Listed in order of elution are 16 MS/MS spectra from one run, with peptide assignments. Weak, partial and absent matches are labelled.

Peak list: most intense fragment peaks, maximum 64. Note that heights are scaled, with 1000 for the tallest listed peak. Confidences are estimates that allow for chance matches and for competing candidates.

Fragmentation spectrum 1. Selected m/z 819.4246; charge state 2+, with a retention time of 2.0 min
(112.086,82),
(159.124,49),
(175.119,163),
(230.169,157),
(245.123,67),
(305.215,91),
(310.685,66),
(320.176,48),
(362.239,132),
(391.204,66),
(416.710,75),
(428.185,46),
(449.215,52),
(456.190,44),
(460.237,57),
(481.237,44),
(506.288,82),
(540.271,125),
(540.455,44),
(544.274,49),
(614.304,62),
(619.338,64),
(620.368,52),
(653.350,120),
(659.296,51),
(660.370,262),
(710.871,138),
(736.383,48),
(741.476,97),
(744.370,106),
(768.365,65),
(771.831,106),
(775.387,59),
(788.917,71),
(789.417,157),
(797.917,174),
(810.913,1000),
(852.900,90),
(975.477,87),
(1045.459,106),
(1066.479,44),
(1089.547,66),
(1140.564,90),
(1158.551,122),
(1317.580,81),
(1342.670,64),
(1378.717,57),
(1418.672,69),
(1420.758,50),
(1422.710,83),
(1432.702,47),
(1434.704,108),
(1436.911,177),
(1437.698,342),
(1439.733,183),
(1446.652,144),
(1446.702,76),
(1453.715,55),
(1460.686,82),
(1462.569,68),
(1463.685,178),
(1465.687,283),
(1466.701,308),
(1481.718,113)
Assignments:
y1 +R: 175.119
y6: 660.370
y7 +E: 789.417
y9 +GE: 975.477
b1 +(tmtpro)-G: 362.239
b3 +GS: 506.288
y2-NH3: 245.123
y5-NH3: 544.274
R-NH3 immonium: 112.086
tag ion: 305.215
Peptide candidates:
1) (tmtpro)-GGSRGEEVGELSR as its M+1 isotope, 0.70

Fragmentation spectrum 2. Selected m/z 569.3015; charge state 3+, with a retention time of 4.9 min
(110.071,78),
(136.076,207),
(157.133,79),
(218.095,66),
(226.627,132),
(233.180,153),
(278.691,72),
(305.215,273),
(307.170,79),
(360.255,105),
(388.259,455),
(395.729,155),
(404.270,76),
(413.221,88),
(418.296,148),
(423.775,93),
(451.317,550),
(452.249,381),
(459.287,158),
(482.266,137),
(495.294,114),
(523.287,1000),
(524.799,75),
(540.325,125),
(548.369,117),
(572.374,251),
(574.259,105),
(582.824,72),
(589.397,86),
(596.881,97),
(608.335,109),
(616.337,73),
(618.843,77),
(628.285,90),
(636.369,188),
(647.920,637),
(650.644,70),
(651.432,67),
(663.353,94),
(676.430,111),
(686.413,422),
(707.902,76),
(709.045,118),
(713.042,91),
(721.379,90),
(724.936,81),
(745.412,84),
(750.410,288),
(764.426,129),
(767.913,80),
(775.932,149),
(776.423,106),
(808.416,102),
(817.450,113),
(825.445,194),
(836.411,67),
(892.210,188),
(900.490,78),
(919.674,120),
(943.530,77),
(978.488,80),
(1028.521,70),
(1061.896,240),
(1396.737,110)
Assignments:
y1 +K(tmtpro): 451.317
y4 +N(-nh3)NY: 825.445
y4++: 413.221
b1 +(tmtpro)-M(ox): 452.249
b2 +A: 523.287
b3 +L: 636.369
b4 +N: 750.410
y4-NH3: 808.416
b2-CH4SO: 459.287
b3-CH4SO: 572.374
b4-CH4SO: 686.413
b5-CH4SO: 817.450
a2: 495.294
Y immonium: 136.076
tag ion: 305.215
Peptide candidates:
1) (tmtpro)-M(ox)ALNMN(-nh3)NYK(tmtpro), 0.35
2) (tmtpro)-M(ox)ALNMNN(-nh3)YK(tmtpro), 0.35
Positional isomers that this scan does not fully resolve.

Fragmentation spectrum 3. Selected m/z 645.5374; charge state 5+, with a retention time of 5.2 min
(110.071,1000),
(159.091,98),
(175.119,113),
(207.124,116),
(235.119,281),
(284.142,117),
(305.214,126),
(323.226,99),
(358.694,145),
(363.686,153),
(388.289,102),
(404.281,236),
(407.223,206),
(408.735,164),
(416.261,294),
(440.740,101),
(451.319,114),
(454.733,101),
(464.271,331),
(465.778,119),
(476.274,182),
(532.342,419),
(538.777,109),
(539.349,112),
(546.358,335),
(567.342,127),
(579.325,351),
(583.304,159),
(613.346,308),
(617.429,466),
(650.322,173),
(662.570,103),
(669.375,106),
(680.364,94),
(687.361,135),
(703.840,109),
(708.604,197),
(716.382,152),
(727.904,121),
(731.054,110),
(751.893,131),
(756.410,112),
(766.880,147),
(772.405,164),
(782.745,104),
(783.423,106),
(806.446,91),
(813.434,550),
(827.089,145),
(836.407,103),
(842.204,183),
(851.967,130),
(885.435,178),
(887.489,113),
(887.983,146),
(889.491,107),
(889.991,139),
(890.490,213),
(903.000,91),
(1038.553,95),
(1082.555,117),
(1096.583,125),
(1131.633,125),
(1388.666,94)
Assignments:
y1 +R: 175.119
y4 +LAG: 416.261
y5 +Y: 579.325
y6 +H: 716.382
y6++: 358.694
y7 +P: 813.434
y7++: 407.223
y14++: 836.407
y18+++: 772.405
b1 +(tmtpro)-V: 404.281
b2 +Y: 567.342
b5++ +M(ox)GH: 454.733
b8++ +GGK(tmtpro): 727.904
b13+++: 680.364
a2: 539.349
H immonium: 110.071
W immonium: 159.091
tag ion: 305.214
Peptide candidates:
1) (tmtpro)-VYM(ox)GHGGK(tmtpro)PWVSDFSHPHYLAGR as its M+1 isotope, 0.99
Elemental formula: C136[13C]14H218N36[15N]4O37S; Protein: Cytosolic non-specific dipeptidase (CNDP2, Q96KP4)

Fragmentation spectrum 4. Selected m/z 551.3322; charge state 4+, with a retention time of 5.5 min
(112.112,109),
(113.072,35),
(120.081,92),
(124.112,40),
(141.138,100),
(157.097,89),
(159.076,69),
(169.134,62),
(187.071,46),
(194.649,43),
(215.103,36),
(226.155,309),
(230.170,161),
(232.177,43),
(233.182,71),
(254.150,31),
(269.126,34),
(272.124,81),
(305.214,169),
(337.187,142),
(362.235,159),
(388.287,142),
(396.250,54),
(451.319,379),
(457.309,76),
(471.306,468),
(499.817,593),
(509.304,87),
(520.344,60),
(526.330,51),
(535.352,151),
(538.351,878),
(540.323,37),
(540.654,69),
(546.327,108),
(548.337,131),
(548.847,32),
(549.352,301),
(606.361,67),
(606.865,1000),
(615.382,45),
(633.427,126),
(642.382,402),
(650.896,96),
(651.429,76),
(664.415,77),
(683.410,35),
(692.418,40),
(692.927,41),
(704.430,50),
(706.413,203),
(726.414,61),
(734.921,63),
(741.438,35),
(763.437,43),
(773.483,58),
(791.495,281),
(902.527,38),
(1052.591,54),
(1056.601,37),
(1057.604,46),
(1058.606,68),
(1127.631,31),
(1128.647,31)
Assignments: -
Peptide candidates: no confident match

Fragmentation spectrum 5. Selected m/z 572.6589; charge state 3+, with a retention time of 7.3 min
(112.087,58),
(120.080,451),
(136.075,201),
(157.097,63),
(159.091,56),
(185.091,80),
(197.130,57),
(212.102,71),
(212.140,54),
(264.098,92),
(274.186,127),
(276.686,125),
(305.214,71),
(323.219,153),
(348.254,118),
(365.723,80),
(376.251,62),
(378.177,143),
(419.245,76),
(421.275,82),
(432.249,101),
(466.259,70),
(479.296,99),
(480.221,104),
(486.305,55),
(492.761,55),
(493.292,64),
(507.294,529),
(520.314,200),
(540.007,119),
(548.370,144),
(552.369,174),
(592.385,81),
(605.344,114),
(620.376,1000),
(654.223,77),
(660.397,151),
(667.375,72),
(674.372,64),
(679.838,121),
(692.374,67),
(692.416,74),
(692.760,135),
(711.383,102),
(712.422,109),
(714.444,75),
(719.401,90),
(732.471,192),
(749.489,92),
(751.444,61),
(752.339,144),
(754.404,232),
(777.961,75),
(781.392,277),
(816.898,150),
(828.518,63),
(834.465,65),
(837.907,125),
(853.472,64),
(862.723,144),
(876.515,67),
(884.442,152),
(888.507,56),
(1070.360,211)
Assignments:
y2 +PK(tmtpro): 548.370
y4 +PS: 732.471
y5++ +M: 432.249
b2 +(tmtpro)-NT: 520.314
b3 +F: 667.375
b4 +S: 754.404
b5 +V: 853.472
y4-H2O: 714.444
F immonium: 120.080
tag ion: 305.214
Peptide candidates:
1) (tmtpro)-NTFSVMPSPK(tmtpro), 0.98
Elemental formula: C65[13C]14H128N14[15N]4O21S; Mass error: -1.4 ppm

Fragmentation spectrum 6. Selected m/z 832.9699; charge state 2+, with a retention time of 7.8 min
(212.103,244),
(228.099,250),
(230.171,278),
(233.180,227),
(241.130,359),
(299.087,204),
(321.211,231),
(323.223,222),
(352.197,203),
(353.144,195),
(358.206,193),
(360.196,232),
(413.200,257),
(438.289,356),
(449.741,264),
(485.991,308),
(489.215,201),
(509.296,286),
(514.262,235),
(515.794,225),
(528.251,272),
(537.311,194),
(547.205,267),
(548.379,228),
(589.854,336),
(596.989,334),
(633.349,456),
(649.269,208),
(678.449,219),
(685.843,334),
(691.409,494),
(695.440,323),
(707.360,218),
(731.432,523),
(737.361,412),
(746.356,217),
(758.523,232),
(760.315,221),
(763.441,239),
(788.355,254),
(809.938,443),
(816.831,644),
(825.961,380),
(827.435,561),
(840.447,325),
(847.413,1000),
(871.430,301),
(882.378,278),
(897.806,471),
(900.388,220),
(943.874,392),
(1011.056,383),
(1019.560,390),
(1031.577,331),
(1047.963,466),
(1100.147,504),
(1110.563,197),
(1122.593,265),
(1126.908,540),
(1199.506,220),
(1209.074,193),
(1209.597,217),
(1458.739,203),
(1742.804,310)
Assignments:
y2 +PK(tmtpro): 548.379
y3 +F: 695.440
b2 +(tmtpro)-TM: 537.311
b5 +GNY: 871.430
Peptide candidates:
1) (tmtpro)-TMGNYVFPK(tmtpro), 0.35

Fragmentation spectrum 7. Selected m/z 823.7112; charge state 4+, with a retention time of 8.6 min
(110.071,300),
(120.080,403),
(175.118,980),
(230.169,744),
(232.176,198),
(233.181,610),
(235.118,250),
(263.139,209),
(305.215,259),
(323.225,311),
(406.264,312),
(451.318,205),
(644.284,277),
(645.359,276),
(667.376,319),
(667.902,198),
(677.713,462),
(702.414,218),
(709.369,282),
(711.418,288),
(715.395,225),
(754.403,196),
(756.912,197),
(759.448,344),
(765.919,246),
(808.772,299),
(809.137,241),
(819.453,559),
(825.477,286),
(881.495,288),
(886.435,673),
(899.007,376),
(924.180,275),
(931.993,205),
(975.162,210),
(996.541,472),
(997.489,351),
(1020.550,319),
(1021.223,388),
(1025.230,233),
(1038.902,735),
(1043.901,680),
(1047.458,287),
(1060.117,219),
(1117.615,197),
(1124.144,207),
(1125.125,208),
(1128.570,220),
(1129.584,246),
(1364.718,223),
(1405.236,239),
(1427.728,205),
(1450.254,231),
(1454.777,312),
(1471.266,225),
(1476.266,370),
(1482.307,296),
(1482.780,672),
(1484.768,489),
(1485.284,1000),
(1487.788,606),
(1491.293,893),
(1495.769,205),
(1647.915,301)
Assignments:
y1 +R: 175.118
y7: 886.435
y9 +LE: 1128.570
y11 +SK(tmtpro): 1647.915
b1 +(tmtpro)-T: 406.264
b3 +NF: 667.376
b4 +S: 754.403
b6 +NE: 997.489
b7++ +K(tmtpro): 715.395
b8++ +T: 765.919
b12+++: 759.448
b8-H2O++: 756.912
F immonium: 120.080
tag ion: 305.215
Peptide candidates:
1) (tmtpro)-TNFSNEK(tmtpro)TISK(tmtpro)LEYSNFSIR as its M+1 isotope, 0.99
Elemental formula: C129[13C]21H239N31[15N]6O44; Protein: Acylphosphatase-2 (ACYP2, P14621)

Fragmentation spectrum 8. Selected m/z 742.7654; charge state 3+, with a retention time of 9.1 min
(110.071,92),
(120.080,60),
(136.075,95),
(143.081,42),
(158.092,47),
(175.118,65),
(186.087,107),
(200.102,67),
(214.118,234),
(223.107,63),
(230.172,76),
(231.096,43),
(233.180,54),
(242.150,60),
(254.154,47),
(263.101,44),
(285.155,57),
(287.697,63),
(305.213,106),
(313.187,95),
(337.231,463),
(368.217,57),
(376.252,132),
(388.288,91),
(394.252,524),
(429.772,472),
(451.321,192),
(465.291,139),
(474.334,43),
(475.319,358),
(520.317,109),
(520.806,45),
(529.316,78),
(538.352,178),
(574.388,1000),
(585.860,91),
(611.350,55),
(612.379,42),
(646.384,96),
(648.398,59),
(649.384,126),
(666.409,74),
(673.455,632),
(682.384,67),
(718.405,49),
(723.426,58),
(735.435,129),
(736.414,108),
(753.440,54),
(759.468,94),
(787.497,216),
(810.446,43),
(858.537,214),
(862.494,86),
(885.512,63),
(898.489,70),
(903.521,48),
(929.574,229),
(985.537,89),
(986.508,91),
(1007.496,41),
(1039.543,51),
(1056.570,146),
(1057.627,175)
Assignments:
y1 +K(tmtpro): 451.321
y2 +S: 538.352
y3 +Q: 666.409
y4 +S(-h2o): 735.435
y4++: 368.217
y5 +Y: 898.489
y6 +S: 985.537
y7 +A: 1056.570
b1 +(tmtpro)-A: 376.252
b2 +V: 475.319
b3 +V: 574.388
b4 +V: 673.455
b5 +N: 787.497
b6 +A: 858.537
b7 +A: 929.574
b8 +Q: 1057.627
y3-H2O: 648.398
y3-NH3: 649.384
y4-NH3: 718.405
y7-NH3: 1039.543
internal-AA: 143.081
internal-NA-CO: 158.092
internal-NA: 186.087
internal-AQ: 200.102
internal-VN: 214.118
internal-QL: 242.150
internal-VNA: 285.155
internal-VVN: 313.187
Y immonium: 136.075
tag ion: 305.213
Peptide candidates:
1) (tmtpro)-AVVVNAAQLASYS(-h2o)QSK(tmtpro), 0.80
2) (tmtpro)-AVVVNAAQLAS(-h2o)YSQSK(tmtpro), 0.10
Positional isomers that this scan does not fully resolve.
Protein: Mitochondrial 2-oxoglutarate/malate carrier protein (SLC25A11, Q02978)

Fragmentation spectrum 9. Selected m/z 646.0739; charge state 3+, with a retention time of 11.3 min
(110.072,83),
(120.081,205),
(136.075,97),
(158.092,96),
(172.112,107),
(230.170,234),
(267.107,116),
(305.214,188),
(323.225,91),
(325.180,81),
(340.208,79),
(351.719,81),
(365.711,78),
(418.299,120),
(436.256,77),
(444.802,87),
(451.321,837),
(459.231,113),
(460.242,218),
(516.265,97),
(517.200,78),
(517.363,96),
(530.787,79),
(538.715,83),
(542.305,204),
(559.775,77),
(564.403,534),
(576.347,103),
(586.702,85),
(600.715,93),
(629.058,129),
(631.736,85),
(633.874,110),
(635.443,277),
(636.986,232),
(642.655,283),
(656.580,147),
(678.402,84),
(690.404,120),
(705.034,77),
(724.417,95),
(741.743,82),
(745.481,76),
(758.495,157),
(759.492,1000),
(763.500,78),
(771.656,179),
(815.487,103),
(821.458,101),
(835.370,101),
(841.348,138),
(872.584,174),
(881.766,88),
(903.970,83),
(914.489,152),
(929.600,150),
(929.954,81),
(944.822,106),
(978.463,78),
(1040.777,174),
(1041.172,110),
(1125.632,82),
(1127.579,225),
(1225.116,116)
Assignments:
y1 +K(tmtpro): 451.321
y2 +L: 564.403
y3 +A: 635.443
b1 +(tmtpro)-L: 418.299
b2 +V: 517.363
b4 +EI: 759.492
b5 +I: 872.584
b6 +G: 929.600
b10-NH3++: 678.402
tag ion: 305.214
Peptide candidates:
1) (tmtpro)-LVEIIGSRQ(deam)ALK(tmtpro), 0.80
2) (tmtpro)-LVEIIGSRQALK(tmtpro) as its M+1 isotope, 0.10
Either deamidation, or the instrument picked a heavier isotope.
Protein: Ethylmalonyl-CoA decarboxylase (ECHDC1, Q9NTX5)

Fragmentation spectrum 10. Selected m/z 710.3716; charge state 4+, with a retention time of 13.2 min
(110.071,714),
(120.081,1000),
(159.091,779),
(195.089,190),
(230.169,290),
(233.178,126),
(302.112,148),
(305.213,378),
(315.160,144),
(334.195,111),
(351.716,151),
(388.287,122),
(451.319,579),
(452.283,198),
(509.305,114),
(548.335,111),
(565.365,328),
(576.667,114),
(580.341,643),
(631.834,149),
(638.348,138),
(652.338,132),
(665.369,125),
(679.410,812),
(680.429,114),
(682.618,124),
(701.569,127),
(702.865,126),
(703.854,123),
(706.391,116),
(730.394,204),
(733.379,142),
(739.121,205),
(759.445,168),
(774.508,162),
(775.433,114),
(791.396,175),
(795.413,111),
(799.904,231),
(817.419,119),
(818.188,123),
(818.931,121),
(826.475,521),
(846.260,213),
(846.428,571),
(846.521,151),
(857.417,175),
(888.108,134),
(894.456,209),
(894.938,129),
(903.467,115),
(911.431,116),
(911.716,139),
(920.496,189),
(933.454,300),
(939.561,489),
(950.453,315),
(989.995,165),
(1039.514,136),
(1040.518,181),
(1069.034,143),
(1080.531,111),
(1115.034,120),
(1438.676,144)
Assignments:
y1 +K(tmtpro): 451.319
y2 +N: 565.365
y3++ +H: 351.716
y4 +G: 759.445
y14++: 857.417
y15++ +W: 950.453
y17++ +FL: 1080.531
b1 +(tmtpro)-F: 452.283
b2 +G: 509.305
b3 +A: 580.341
b4 +V: 679.410
b5 +F: 826.475
b6 +L: 939.561
y2-NH3: 548.335
internal-GH: 195.089
H immonium: 110.071
F immonium: 120.081
W immonium: 159.091
tag ion: 305.213
Peptide candidates:
1) (tmtpro)-FGAVFLWDSGSSVGEITGHNK(tmtpro) with a sodium ion in place of a proton (+21.982 Da); the site is not settled, 0.90
Protein: WD repeat-containing protein 1 (WDR1, O75083)

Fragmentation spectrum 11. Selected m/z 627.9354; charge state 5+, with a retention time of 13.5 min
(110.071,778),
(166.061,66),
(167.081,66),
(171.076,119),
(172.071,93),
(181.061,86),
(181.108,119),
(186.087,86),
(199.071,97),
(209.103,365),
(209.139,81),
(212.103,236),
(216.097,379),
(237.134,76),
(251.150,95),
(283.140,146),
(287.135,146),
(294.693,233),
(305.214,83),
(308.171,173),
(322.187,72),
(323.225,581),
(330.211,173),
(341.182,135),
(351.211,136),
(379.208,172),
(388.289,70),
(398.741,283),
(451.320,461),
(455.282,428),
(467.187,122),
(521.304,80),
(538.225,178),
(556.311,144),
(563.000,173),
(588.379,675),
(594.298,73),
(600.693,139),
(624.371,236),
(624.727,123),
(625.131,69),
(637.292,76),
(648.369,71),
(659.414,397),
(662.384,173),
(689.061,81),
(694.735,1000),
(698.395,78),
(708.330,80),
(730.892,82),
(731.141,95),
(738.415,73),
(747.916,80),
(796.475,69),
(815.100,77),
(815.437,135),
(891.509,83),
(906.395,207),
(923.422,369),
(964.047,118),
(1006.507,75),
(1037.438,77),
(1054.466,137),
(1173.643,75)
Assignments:
y1 +K(tmtpro): 451.320
y2 +H: 588.379
y2++: 294.693
y3 +A: 659.414
y3++: 330.211
y4 +H: 796.475
y4++: 398.741
y5++ +L: 455.282
y7++ +SD: 556.311
y9++ +AL: 648.369
internal-PNA: 283.140
internal-VAH: 308.171
internal-LHA: 322.187
internal-AVAH: 379.208
internal-HVDD: 467.187
H immonium: 110.071
tag ion: 305.214
Peptide candidates:
1) (tmtpro)-TNAVAHVDDMPNALSALSDLHAHK(tmtpro), 0.80

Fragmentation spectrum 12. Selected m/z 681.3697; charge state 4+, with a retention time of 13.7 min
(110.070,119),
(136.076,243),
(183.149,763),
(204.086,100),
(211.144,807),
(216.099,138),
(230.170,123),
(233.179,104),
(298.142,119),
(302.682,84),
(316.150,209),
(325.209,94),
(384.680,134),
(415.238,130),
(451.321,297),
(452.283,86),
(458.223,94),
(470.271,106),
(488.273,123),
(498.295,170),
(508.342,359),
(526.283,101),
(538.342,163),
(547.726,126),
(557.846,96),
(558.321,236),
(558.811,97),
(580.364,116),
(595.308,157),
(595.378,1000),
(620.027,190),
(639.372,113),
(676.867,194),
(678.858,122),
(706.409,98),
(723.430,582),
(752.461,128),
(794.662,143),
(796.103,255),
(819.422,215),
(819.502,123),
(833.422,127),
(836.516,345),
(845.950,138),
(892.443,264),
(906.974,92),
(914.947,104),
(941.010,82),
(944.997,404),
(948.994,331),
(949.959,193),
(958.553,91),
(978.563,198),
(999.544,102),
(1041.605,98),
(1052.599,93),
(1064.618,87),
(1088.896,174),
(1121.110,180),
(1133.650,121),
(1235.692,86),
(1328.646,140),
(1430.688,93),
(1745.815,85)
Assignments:
y1 +K(tmtpro): 451.321
y2 +E: 580.364
b6: 978.563
b7++ +H: 558.321
b11++: 833.422
b12++ +Y: 914.947
b13-NH3++: 949.959
precursor-NH3++++: 676.867
H immonium: 110.070
Y immonium: 136.076
Peptide candidates:
1) (tmtpro)-GQFLIDHIC(cam)NYYSLLEK(tmtpro) as its M+1 isotope, 0.50

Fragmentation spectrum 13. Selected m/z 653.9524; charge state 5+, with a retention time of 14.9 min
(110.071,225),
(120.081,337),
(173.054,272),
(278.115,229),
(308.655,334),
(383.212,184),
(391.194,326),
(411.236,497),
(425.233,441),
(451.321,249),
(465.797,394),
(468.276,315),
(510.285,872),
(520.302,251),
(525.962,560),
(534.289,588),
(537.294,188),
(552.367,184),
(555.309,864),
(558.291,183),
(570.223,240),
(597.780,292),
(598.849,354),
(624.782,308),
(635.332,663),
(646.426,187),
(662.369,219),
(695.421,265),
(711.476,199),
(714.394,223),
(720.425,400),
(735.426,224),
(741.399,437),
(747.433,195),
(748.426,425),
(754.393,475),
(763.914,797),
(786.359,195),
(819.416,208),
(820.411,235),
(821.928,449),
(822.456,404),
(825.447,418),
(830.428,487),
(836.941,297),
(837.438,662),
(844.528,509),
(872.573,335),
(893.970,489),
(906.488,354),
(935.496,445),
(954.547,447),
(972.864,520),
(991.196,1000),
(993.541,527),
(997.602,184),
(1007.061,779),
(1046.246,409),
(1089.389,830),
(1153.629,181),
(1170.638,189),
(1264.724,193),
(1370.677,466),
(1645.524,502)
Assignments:
y6++: 308.655
y12++: 836.941
y12+++: 558.291
b3 +(tmtpro)-GGN(deam): 534.289
b4 +T: 635.332
b5 +L: 748.426
b7 +TG: 906.488
y11-H2O++: 754.393
a5: 720.425
F immonium: 120.081
Peptide candidates:
1) (tmtpro)-GGN(deam)TLTGLALNYIFENSFK(tmtpro)PEAGSR, 0.60

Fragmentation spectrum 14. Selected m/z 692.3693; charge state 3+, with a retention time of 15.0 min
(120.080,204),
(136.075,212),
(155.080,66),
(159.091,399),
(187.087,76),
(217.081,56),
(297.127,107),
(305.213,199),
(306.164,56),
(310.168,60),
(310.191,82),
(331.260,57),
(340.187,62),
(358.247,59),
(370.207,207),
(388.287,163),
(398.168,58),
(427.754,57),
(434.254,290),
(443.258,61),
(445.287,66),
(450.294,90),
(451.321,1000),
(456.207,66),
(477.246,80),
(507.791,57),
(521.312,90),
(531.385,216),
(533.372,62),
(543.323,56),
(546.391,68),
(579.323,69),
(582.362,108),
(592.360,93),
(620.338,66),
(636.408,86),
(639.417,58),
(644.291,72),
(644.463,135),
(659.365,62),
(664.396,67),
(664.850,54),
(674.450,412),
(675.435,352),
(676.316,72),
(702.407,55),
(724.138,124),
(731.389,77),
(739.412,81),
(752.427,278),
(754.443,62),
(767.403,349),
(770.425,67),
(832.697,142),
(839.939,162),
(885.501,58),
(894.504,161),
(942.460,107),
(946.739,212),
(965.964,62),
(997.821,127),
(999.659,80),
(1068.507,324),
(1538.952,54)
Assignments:
y1 +K(tmtpro): 451.321
y2 +M: 582.362
y6: 894.504
b1 +(tmtpro)-E: 434.254
b2 +W: 620.338
b3 +F: 767.403
b5 +WD: 1068.507
a3: 739.412
F immonium: 120.080
W immonium: 159.091
tag ion: 305.213
Peptide candidates:
1) (tmtpro)-EWFWDLAT(-h2o)GTMK(tmtpro), 0.45
2) (tmtpro)-EWFWDLATGT(-h2o)MK(tmtpro), 0.40
Positional isomers that this scan does not fully resolve.
Protein: Hemopexin (HPX, P02790)

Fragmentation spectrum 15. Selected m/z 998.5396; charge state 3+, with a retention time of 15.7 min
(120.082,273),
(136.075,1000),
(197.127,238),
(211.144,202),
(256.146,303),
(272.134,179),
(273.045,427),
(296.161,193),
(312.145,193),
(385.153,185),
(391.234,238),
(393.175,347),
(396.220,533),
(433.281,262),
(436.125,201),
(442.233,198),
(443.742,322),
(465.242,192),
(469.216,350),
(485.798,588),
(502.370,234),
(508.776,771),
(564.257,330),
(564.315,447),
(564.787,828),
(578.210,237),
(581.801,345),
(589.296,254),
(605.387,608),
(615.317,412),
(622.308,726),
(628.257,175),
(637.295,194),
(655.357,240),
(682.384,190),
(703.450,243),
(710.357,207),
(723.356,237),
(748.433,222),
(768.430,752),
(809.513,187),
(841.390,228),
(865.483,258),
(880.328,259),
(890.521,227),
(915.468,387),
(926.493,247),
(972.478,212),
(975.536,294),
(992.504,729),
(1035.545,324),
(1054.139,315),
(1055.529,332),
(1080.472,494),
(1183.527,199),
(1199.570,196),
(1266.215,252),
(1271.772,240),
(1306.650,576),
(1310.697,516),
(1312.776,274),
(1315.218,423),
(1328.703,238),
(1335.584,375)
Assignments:
y4: 768.430
y5 +P: 865.483
b1 +(tmtpro)-Q: 433.281
b2 +M: 564.315
b4 +AL: 748.433
b9: 1310.697
F immonium: 120.082
Y immonium: 136.075
Peptide candidates:
1) (tmtpro)-QMALNATYIFN(deam)GLTVSVPGMEK(tmtpro), 0.20
2) (tmtpro)-QMALNATYIFNGLTVSVPGMEK(tmtpro) as its M+1 isotope, 0.10
3) (tmtpro)-QMALN(deam)ATYIFNGLTVSVPGMEK(tmtpro), 0.05
Either deamidation, or the instrument picked a heavier isotope.

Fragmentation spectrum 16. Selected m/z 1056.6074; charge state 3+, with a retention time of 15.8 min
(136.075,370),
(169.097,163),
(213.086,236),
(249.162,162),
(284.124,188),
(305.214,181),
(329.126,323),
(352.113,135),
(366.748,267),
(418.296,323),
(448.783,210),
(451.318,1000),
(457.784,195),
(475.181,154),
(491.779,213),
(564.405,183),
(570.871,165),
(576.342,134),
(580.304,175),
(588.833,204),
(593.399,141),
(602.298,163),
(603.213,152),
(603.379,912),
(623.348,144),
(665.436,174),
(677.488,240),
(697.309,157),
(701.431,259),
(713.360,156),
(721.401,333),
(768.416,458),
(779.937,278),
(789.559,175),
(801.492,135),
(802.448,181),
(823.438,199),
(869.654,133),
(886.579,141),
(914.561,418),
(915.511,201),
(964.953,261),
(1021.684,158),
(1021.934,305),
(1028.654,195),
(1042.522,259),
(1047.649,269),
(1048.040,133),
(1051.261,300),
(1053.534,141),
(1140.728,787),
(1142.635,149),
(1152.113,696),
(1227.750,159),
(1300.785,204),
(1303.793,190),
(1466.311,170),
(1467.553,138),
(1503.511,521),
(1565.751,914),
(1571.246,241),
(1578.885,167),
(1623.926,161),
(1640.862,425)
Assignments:
y1 +K(tmtpro): 451.318
y2 +L: 564.405
y3 +L: 677.488
y11: 1578.885
b1 +(tmtpro)-I: 418.296
b3 +GQ: 603.379
b6 +PTL: 914.561
b8 +LL: 1140.728
b9 +Y: 1303.793
internal-GPE: 284.124
Y immonium: 136.075
tag ion: 305.214
Peptide candidates:
1) (tmtpro)-IGQPTLLLYVDAGPETMTQ(deam)RLLK(tmtpro) as its M+1 isotope, 0.85
Elemental formula: C131[13C]14H242N30[15N]4O41S; Protein: Adenylate kinase isoenzyme 1 (AK1, P00568)

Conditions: The sample under study is from Homo sapiens. Experimental condition: run type: fraction series; material: spinal cord tissue; extract: high-pH reversed-phase peptide fraction; fraction: 24. The peptides result from digestion with trypsin. Mass spectrometer Orbitrap Astral, fragmentation HCD.